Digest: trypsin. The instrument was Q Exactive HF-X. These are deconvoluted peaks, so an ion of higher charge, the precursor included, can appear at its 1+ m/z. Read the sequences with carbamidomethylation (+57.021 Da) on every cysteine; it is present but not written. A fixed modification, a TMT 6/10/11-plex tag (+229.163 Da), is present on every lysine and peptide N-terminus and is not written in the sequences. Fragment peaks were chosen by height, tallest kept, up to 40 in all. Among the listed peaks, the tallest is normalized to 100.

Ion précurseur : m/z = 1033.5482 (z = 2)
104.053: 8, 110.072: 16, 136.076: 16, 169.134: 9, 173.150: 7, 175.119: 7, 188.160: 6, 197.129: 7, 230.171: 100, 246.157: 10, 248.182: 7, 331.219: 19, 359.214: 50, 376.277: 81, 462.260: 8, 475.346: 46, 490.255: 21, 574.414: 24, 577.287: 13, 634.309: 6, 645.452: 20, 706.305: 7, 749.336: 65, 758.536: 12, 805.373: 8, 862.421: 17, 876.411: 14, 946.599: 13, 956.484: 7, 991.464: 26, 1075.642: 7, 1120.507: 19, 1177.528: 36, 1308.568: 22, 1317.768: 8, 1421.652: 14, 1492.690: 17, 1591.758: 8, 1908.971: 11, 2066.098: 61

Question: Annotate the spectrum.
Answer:
- y(1), 376.277
- y(2), 475.346
- y(3), 574.414
- y(4), 645.452
- y(5), 758.536
- y(7), 946.599
- y(8), 1075.642
- y(10), 1317.768
- b(1), 359.214
- b(2), 490.255
- b(3), 577.287
- b(4), 634.309
- b(5), 749.336
- b(6), 862.421
- b(7), 991.464
- b(8), 1120.507
- b(9), 1177.528
- b(10), 1308.568
- b(11), 1421.652
- b(12), 1492.690
- b(13), 1591.758
- a(1), 331.219
- a(2), 462.260
- p, 2066.098
- imm(M), 104.053
- cleaved tag, 230.171

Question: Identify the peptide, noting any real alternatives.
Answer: EMSGDLEEGMLAVVK, probability 99%

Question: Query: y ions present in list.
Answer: y1, y2, y3, y4, y5, y7, y8 and y10.

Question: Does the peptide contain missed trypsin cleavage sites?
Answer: Zero missed sites.

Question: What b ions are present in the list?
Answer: b1, b2, b3, b4, b5, b6, b7, b8, b9, b10, b11, b12 and b13.

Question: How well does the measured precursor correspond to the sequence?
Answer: Expected m/z 1033.5493; deviation -1.1 ppm.